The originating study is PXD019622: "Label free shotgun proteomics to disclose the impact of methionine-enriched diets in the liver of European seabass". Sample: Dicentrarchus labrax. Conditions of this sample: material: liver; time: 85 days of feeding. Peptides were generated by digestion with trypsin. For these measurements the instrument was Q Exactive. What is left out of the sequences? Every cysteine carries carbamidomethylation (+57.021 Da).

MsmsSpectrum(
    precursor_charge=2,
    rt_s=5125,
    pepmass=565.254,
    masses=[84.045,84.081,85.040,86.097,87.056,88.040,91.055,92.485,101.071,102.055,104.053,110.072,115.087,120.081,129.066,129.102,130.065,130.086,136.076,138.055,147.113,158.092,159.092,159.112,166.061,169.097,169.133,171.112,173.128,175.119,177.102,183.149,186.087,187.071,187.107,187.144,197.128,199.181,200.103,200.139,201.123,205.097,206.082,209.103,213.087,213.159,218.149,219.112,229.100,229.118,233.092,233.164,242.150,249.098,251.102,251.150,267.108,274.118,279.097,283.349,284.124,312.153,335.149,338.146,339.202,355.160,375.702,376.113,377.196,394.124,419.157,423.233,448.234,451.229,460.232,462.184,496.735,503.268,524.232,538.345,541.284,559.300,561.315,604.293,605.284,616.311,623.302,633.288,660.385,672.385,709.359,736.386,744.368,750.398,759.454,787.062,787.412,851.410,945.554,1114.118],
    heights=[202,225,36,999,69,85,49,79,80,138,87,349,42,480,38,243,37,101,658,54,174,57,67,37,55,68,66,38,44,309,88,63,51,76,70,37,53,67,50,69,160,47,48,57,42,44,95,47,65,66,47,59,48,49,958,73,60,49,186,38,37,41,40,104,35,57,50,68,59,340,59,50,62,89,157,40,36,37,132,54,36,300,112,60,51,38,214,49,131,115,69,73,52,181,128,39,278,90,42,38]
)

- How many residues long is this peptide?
  9 residues.

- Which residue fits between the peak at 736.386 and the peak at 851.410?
  It works out to 115.024, which fits aspartate (D) (residue mass 115.027).

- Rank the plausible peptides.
    DYDIVM[+15.9949]AMR, probability 98%

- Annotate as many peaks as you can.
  {"86.097": "imm. L/I", "251.102": "a2", "136.076": "imm. Y", "394.124": "b3", "175.119": "y1", "559.300": "y5-CH4SO", "787.412": "y7-CH4SO", "623.302": "y5", "279.097": "b2", "460.232": "y4-CH4SO", "524.232": "y4", "672.385": "y6-CH4SO", "851.410": "y7", "104.053": "imm. M", "88.040": "a1", "736.386": "y6", "376.113": "b3-H2O", "377.196": "y3", "158.092": "y1-NH3", "312.153": "y5²⁺"}

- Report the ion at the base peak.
  The ion imm. L/I gives the peak at m/z 86.097; it corresponds to the immonium ion of leucine or isoleucine.